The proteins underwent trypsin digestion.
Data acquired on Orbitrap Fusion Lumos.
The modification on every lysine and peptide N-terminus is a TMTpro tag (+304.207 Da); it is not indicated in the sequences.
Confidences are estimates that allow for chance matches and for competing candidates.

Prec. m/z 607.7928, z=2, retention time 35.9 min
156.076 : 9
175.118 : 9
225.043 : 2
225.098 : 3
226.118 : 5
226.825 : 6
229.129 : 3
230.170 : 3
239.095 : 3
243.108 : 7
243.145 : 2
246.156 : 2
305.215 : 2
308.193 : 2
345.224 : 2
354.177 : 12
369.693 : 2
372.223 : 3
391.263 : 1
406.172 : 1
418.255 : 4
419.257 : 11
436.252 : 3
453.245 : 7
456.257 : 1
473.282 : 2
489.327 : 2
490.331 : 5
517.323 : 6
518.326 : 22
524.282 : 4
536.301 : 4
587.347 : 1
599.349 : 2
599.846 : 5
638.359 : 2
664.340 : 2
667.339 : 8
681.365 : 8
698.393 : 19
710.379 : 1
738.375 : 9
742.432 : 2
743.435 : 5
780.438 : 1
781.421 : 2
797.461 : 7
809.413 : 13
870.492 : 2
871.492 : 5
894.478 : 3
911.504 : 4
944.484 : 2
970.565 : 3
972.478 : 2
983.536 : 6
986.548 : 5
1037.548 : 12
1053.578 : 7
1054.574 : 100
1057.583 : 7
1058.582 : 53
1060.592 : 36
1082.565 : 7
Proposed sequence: GSSMAAYSH
ID confidence: high
Alternatives: none
Mods: only the fixed ones | Chemical formula: C45[13C]7H80N12[15N]2O17S | Calculated mass: 1213.5722 Da | Error: -1.0 ppm | Intensity explained: 13% | Bond coverage: 6 of 8 | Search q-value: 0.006 | Source protein: Cytochrome c domain-containing protein (Bd0284, Q6MR17) | Location: 134-142 | Taxon: Bdellovibrio bacteriovorus | Order not shown by the fragments: G1-S3
Fragment matches: 156.076 = y1, 243.108 = y2, 406.172 = y3, 536.301 = b3, 667.339 = b4, 738.375 = b5, 809.413 = b6, 972.478 = b7, 225.098 = y2-H2O, 710.379 = a5, 781.421 = a6, 944.484 = a7, 305.215 = whole tag